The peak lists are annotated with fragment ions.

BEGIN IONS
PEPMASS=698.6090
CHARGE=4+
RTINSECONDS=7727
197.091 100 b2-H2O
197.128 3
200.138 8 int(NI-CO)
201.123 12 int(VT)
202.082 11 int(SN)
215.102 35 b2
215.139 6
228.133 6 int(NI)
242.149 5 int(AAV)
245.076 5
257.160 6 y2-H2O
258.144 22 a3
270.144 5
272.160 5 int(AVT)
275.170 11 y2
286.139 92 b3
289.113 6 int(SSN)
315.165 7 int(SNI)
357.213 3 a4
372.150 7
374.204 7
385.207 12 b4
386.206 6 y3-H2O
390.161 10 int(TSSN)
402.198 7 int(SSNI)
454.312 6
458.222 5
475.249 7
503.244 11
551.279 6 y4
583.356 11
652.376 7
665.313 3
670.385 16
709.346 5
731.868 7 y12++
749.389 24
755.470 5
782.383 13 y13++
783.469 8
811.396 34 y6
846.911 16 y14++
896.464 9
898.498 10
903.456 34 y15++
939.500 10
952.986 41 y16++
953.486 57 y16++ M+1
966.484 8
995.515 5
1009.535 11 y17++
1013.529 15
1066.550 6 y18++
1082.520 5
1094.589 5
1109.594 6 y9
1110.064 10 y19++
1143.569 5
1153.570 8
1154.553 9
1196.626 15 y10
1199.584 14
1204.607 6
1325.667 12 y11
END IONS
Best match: [Acetyl]-TAAVTSSNIVLETHESGIKPYFEQK
Chance of being right: 99%
PTMs: acetylation on the N-terminus
Elemental formula: C124H195N31O42
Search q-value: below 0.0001
Protein: 26S proteasome regulatory subunit 8 homolog (RPT6, Q01939)
Neutral mass: 2790.407 Da
Residues whose order the peaks leave open: T1-A2, T5-S6, G17-K19, P20-Y21, F22-E23, Q24-K25

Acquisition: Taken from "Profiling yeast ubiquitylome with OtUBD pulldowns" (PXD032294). The sample was sourced from Saccharomyces cerevisiae. Sample conditions: material: whole cell lysate, affinity pulldown eluate; medium: YPD; time: mid-exponential phase. The proteins were cleaved with trypsin. Run on Q Exactive.